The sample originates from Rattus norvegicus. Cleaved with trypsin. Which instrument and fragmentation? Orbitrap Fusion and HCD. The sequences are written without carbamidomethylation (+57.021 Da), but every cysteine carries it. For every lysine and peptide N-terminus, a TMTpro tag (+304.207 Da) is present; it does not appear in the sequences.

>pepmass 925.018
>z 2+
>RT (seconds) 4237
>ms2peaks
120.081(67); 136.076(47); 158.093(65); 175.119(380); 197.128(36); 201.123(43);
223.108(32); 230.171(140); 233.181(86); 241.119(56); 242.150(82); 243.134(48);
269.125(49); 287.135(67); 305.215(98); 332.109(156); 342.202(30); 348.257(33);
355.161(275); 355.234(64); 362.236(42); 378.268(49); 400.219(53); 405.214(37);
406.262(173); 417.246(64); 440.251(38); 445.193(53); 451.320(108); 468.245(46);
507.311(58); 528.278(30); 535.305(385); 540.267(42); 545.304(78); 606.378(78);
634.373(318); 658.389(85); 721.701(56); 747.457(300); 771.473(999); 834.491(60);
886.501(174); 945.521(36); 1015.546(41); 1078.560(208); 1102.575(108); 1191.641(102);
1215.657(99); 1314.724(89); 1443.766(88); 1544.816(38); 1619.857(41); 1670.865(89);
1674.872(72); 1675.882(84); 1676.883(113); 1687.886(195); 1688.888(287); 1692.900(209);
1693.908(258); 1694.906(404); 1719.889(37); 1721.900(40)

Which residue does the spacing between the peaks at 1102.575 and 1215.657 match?
The distance between the peaks is 113.082, which fits the residue mass of leucine or isoleucine (L/I), 113.084.

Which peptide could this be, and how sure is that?
TEVLSEDLLQIER
Est. probability: 99%

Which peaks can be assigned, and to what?
158.09: y1-NH3, 175.12: y1, 201.12: int. LS, 242.15: int. LQ, 243.13: int. IE, 287.14: y2-NH3, 305.22: cleaved tag, 332.11: int. SED, 342.20: int. EVL, 355.23: int. LLQ, 378.27: a1, 400.22: y3-NH3, 406.26: b1, 417.25: y3, 445.19: int. LSED, 507.31: a2, 528.28: y4-NH3, 535.31: b2, 545.30: y4, 606.38: a3, 634.37: b3, 658.39: y5, 747.46: b4, 771.47: y6, 834.49: b5, 886.50: y7, 945.52: b6-H2O, 1015.55: y8, 1078.56: b7, 1102.58: y9, 1191.64: b8, 1215.66: y10, 1314.72: y11, 1443.77: y12

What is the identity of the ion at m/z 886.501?
At m/z 886.501: y7, corresponding to the last 7 residues (DLLQIER), charge 1+.